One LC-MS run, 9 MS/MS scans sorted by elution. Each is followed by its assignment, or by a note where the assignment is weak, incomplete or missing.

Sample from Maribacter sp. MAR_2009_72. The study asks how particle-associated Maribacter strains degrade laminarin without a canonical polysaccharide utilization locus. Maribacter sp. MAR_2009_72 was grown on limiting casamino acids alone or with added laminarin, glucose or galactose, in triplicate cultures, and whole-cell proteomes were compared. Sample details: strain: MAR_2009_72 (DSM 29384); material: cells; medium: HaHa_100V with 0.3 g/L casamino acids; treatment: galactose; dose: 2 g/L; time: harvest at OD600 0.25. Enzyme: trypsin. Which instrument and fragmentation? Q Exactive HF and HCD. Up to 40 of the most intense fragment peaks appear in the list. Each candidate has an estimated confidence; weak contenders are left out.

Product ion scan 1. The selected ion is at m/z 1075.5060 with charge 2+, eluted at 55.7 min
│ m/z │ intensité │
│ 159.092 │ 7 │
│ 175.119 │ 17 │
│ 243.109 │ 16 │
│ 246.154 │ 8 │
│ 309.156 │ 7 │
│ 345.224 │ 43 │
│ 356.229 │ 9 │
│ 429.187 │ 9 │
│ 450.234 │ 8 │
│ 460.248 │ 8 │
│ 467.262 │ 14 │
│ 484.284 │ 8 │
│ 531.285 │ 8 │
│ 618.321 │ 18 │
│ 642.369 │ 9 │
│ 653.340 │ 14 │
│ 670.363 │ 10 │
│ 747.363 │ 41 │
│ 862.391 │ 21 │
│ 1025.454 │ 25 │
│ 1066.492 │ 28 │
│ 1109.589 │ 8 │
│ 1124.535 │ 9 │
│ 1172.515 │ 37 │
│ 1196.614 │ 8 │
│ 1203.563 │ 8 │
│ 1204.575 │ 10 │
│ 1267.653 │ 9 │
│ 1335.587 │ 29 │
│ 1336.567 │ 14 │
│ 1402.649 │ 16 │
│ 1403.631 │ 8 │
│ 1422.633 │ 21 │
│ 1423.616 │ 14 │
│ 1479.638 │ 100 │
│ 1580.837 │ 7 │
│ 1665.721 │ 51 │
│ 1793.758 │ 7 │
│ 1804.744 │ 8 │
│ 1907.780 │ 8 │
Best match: KLNQWGSYFYDESADVAR at M+1
Certainty: firm
Measured neutral mass: 2148.997 Da (M+1 peak)
Peak labels: 159.092 W immonium; 175.119 y1; 243.109 int(NQ); 246.154 y2; 345.224 y3; 356.229 b3; 429.187 int(NQW); 460.248 y4; 467.262 b4-NH3; 484.284 b4; 531.285 y5; 618.321 y6; 642.369 a5; 653.340 b5-NH3; 670.363 b5; 747.363 y7; 862.391 y8; 1025.454 y9; 1066.492 parent-NH3++; 1124.535 b9; 1172.515 y10; 1335.587 y11; 1402.649 b11; 1422.633 y12; 1479.638 y13; 1665.721 y14; 1793.758 y15

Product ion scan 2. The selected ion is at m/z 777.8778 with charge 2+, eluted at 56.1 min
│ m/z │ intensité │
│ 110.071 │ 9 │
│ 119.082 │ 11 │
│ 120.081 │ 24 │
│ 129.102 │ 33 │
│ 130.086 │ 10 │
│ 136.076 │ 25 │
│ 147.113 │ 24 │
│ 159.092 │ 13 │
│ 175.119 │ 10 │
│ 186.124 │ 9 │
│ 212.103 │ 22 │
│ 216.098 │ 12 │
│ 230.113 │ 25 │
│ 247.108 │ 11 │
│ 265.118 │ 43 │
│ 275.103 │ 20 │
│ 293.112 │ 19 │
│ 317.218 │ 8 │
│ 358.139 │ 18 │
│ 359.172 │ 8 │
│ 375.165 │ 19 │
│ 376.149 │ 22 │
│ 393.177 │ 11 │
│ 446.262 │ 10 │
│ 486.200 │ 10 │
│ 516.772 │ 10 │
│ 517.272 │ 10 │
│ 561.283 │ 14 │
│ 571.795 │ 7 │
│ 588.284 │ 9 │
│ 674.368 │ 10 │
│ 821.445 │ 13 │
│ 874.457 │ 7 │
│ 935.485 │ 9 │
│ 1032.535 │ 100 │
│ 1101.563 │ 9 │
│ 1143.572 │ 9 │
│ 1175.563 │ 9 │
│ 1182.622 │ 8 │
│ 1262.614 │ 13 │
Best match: EYTQPNFIDDAIK at M+1
Certainty: firm
Measured neutral mass: 1553.741 Da (M+1 peak)
Peak labels: 120.081 F immonium; 129.102 y1-H2O; 130.086 y1-NH3; 136.076 Y immonium; 147.113 y1; 212.103 int(PN); 230.113 int(TQ); 265.118 a2; 275.103 b2-H2O; 293.112 b2; 359.172 int(PNF); 375.165 int(YTQ-H2O); 376.149 b3-H2O; 393.177 int(YTQ); 446.262 y4; 516.772 y9++; 517.272 y9++ isotope; 561.283 y5; 571.795 y10-H2O++; 674.368 y6; 821.445 y7; 935.485 y8; 1032.535 y9; 1143.572 y10-NH3

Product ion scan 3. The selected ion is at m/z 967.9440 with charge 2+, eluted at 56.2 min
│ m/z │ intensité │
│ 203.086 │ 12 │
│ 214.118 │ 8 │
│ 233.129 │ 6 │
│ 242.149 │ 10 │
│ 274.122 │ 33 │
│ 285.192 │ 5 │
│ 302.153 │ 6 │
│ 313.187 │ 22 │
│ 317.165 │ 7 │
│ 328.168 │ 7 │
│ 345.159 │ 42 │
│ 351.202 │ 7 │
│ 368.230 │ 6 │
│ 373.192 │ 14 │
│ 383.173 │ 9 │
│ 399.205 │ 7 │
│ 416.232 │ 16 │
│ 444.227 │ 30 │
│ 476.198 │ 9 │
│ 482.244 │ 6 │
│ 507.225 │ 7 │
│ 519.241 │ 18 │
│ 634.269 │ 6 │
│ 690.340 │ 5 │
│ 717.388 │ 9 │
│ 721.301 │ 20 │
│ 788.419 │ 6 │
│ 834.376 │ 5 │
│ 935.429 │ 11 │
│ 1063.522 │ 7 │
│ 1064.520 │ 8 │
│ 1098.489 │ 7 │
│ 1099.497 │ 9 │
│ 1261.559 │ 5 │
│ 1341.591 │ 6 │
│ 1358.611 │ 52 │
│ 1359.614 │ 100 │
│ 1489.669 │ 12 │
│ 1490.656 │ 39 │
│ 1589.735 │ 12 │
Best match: MAAAVMPYYTISDGEGEK at M+2
Certainty: firm
Measured neutral mass: 1933.873 Da (M+2 peak)
Peak labels: 203.086 b2; 214.118 int(AAA); 242.149 int(AAV); 274.122 b3; 302.153 int(AVM); 313.187 int(AAAV); 317.165 a4; 328.168 int(VMP); 345.159 b4; 373.192 int(AAVM); 399.205 int(AVMP); 416.232 a5; 444.227 b5; 519.241 y5; 634.269 y6; 721.301 y7; 834.376 y8; 935.429 y9; 1098.489 y10; 1099.497 b10; 1261.559 y11; 1341.591 y12-NH3; 1358.611 y12; 1359.614 y12 isotope

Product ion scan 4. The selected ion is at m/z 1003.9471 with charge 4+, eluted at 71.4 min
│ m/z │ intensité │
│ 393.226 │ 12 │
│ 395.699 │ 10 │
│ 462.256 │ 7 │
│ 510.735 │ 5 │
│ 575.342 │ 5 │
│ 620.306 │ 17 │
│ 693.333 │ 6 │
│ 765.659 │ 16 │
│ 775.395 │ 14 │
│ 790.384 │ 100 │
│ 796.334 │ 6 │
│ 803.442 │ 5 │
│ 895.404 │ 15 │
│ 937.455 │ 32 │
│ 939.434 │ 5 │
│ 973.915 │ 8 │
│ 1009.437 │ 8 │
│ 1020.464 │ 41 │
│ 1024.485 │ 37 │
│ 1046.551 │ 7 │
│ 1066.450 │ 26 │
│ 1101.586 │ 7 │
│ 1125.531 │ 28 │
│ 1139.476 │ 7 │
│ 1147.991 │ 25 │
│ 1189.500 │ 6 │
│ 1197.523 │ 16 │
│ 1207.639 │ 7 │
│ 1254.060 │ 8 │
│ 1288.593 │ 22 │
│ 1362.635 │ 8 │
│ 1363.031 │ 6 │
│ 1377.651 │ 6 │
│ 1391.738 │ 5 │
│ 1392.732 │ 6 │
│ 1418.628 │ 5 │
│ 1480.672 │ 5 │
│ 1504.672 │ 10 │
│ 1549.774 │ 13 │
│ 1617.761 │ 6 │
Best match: AANSEHWVKEYDSDENAANYVISEYTSFPNADFAR at M+2
Certainty: good
Measured neutral mass: 4011.759 Da (M+2 peak)
Peak labels: 393.226 y3; 395.699 y7++; 693.333 y6; 765.659 b20+++; 790.384 y7; 796.334 b7; 895.404 b8; 937.455 y8; 973.915 b17++; 1009.437 b18++; 1024.485 y9; 1066.450 b19++; 1125.531 y10; 1139.476 b20-NH3++; 1147.991 b20++; 1197.523 b21++; 1254.060 b22++; 1288.593 y11; 1504.672 y13; 1617.761 y14

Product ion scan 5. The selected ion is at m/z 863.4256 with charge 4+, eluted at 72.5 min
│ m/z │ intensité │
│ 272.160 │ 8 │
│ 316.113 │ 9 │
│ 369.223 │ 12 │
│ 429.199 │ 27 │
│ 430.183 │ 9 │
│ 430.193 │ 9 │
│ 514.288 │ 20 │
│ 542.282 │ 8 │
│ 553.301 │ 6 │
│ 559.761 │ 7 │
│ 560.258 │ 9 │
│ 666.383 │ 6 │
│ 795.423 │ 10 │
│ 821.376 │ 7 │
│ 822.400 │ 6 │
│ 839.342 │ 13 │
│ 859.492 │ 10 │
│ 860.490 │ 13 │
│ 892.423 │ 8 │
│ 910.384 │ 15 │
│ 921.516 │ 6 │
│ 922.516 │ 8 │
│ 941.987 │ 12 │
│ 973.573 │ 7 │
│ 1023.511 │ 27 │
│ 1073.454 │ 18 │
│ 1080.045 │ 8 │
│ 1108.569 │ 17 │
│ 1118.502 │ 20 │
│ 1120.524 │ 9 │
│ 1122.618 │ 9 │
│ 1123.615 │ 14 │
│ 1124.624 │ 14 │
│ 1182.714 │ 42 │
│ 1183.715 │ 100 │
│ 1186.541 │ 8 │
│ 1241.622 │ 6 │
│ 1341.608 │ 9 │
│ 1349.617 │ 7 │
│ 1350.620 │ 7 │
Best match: VSPTTYATSITENELKDHLYIYASDEFEGR at M+1
Certainty: tentative
Measured neutral mass: 3449.673 Da (M+1 peak)
Peak labels: 839.342 y7; 910.384 y8; 1073.454 y9; 1186.541 y10; 1349.617 y11; 1350.620 y11 isotope

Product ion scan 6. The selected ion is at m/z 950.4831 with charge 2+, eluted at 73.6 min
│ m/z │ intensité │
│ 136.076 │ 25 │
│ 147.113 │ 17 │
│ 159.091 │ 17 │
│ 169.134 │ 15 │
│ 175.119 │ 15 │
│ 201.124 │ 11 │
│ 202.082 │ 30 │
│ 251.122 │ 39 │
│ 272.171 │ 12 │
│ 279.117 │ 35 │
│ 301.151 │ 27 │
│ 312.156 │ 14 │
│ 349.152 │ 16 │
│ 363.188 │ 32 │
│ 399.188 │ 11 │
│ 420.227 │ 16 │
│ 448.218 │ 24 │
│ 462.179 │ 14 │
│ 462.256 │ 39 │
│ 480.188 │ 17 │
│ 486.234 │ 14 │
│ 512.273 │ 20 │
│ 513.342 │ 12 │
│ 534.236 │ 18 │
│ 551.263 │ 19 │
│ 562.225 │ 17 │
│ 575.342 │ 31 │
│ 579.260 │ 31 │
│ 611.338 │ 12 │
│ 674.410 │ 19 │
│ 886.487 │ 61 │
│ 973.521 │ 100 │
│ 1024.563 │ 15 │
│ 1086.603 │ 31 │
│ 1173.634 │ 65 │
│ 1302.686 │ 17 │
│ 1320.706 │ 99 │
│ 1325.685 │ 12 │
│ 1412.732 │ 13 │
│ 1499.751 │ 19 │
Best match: MFSNVFSISPDVIVSEK at M+1
Certainty: firm
Measured neutral mass: 1898.952 Da (M+1 peak)
Peak labels: 147.113 y1; 201.124 int(SI); 202.082 int(SN); 251.122 a2; 279.117 b2; 301.151 int(SNV); 312.156 int(PDV); 349.152 int(FSN); 363.188 y3; 399.188 int(SPDV); 448.218 int(FSNV); 462.179 b4-H2O; 462.256 y4; 480.188 b4; 551.263 a5; 575.342 y5; 579.260 b5; 611.338 int(PDVIVS); 674.410 y6; 886.487 y8; 973.521 y9; 1086.603 y10; 1173.634 y11; 1302.686 y12-H2O; 1320.706 y12

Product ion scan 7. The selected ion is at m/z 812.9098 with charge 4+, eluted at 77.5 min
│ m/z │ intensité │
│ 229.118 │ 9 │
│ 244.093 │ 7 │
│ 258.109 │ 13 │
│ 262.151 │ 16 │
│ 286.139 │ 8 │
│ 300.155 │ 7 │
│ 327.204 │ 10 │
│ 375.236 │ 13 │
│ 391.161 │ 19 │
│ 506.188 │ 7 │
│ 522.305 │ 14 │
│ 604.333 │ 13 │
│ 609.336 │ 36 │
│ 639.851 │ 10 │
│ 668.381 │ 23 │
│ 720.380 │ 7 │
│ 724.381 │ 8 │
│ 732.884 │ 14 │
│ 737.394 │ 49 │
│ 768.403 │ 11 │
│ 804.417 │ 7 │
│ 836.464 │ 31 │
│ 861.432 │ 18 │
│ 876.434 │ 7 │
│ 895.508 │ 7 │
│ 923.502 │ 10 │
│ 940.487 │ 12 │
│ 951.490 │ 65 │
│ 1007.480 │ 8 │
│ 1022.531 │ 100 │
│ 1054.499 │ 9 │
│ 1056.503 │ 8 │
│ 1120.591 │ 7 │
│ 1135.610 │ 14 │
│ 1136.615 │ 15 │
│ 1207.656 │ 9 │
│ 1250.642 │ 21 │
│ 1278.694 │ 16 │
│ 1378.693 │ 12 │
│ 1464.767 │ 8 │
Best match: VNLANRPGTVNAAGEAADFGADIADVQSFLSR at M+2
Certainty: firm
Measured neutral mass: 3247.610 Da (M+2 peak)
Peak labels: 229.118 int(DI); 244.093 int(GAD); 258.109 int(AGE); 262.151 y2; 286.139 int(ADV); 300.155 int(ADI); 327.204 b3; 375.236 y3; 391.161 int(ADFG); 522.305 y4; 604.333 b12++; 609.336 y5; 639.851 b13++; 668.381 b6; 732.884 b15++; 737.394 y6; 768.403 b16++; 836.464 y7; 861.432 b18++; 895.508 a9; 923.502 b9; 951.490 y8; 1022.531 y9; 1056.503 b22++; 1135.610 y10; 1136.615 b11; 1207.656 b12; 1250.642 y11; 1278.694 b13; 1378.693 y13; 1464.767 b15

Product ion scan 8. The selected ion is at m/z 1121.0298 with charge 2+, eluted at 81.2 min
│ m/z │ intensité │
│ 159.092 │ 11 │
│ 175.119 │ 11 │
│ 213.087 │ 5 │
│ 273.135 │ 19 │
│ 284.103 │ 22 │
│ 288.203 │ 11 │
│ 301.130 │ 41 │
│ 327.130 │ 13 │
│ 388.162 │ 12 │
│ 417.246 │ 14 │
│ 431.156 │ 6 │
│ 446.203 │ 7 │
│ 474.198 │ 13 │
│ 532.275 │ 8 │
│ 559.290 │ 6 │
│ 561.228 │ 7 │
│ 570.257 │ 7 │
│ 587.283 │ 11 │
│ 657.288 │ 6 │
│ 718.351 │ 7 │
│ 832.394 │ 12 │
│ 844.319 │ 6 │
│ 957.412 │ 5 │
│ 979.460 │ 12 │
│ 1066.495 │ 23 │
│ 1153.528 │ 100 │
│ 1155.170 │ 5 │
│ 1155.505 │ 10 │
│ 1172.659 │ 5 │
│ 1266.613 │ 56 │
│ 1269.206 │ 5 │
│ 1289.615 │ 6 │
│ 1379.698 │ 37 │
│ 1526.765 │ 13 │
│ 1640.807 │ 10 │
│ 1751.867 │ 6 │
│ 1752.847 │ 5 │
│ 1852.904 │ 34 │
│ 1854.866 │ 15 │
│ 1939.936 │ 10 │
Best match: NWSPDNFLISSFNWDELR at M+1
Certainty: firm
Measured neutral mass: 2240.045 Da (M+1 peak)
Peak labels: 159.092 W immonium; 175.119 y1; 213.087 int(PD); 273.135 a2; 284.103 b2-NH3; 288.203 y2; 301.130 b2; 327.130 int(PDN); 388.162 b3; 417.246 y3; 431.156 int(WDE); 474.198 int(PDNF); 532.275 y4; 587.283 int(PDNFL); 718.351 y5; 832.394 y6; 844.319 b7-NH3; 957.412 b8-NH3; 979.460 y7; 1066.495 y8; 1153.528 y9; 1266.613 y10; 1379.698 y11; 1526.765 y12; 1640.807 y13; 1852.904 y15; 1939.936 y16

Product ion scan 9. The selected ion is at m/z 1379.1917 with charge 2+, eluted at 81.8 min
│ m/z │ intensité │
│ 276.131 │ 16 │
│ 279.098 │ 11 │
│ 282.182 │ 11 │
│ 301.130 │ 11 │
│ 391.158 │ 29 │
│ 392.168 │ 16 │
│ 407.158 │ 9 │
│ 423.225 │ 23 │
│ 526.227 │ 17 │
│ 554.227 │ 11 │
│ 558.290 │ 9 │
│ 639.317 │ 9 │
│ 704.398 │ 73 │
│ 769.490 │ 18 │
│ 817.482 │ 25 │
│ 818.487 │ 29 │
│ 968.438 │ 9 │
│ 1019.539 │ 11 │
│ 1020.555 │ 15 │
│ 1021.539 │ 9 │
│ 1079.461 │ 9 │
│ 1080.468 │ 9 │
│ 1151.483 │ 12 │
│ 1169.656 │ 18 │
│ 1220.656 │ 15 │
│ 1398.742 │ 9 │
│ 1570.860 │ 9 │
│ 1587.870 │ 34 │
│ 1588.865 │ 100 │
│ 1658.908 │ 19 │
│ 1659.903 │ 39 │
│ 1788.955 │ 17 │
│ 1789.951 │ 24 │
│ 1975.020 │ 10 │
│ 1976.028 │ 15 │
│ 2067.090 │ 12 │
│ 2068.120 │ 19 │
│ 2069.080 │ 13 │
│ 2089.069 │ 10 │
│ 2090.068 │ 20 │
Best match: FQDYINWEAPIGTSLSDLPALFEK at M+3
Certainty: tentative
Also possible: FQDYIN(deam)WEAPIGTSLSDLPALFEK at M+2 (tentative)
Measured neutral mass: 2756.369 Da (M+3 peak)
Peak labels (first sequence): 276.131 b2; 282.182 int(API); 391.158 b3; 407.158 int(QDY); 423.225 y3; 526.227 a4; 554.227 b4; 558.290 int(PALFE); 704.398 y6; 817.482 y7; 818.487 y7 isotope; 1019.539 y9; 1079.461 b8-NH3; 1080.468 b8-NH3 isotope; 1570.860 y15-NH3; 1587.870 y15; 1588.865 y15 isotope; 1658.908 y16; 1659.903 y16 isotope